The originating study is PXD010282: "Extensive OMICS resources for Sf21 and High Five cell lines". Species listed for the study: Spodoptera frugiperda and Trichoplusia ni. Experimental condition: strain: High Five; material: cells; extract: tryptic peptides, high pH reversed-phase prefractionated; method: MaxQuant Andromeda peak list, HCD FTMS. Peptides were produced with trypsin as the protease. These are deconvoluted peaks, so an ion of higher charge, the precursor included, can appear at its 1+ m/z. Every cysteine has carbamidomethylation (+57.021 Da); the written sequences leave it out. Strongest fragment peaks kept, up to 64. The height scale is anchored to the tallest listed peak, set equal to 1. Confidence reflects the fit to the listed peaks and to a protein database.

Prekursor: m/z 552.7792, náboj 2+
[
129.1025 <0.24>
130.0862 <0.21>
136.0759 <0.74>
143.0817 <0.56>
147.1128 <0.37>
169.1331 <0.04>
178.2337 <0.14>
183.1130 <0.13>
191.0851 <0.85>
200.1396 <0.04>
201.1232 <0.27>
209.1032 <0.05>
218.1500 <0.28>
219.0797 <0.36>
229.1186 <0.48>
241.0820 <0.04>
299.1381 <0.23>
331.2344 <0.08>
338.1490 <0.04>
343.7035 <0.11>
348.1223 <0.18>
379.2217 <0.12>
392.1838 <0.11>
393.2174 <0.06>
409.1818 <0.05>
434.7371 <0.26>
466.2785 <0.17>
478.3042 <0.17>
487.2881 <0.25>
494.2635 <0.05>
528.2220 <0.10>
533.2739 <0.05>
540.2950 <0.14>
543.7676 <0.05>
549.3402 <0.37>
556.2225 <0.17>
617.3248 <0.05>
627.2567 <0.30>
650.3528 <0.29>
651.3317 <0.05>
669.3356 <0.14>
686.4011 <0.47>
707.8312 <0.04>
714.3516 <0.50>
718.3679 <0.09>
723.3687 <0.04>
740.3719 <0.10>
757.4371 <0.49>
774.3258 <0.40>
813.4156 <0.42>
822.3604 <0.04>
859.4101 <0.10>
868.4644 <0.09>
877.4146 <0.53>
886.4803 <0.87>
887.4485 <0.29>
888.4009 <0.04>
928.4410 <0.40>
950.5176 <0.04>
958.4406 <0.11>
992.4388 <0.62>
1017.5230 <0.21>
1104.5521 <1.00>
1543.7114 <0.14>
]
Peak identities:
| m/z | ion |
|---|---|
| 147.11 | y1 |
| 218.15 | y2 |
| 331.23 | y3 |
| 478.30 | y4 |
| 549.34 | y5 |
| 686.40 | y6 |
| 343.70 | y6(2+) |
| 757.44 | y7 |
| 379.22 | y7(2+) |
| 886.48 | y8 |
| 1017.52 | y9 |
| 219.08 | b2 |
| 348.12 | b3 |
| 556.22 | b5 |
| 627.26 | b6 |
| 774.33 | b7 |
| 958.44 | b9 |
| 129.10 | y1-H2O |
| 130.09 | y1-NH3 |
| 200.14 | y2-H2O |
| 201.12 | y2-NH3 |
| 868.46 | y8-H2O |
| 434.74 | y8-H2O(2+) |
| 191.09 | a2 |
| 528.22 | a5 |
| 1104.55 | prec |
| 209.10 | int AH |
| 338.15 | int EAH |
| 409.18 | int EAHA |
Putative IDs:
1. SMEAHAFLAK - 0.99
Elemental formula: C49H77N13O14S
Precursor error: +0.4 ppm
Bond coverage: 9 of 9
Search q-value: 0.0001
Measured neutral mass: 1103.544 Da
Order not shown by the fragments: none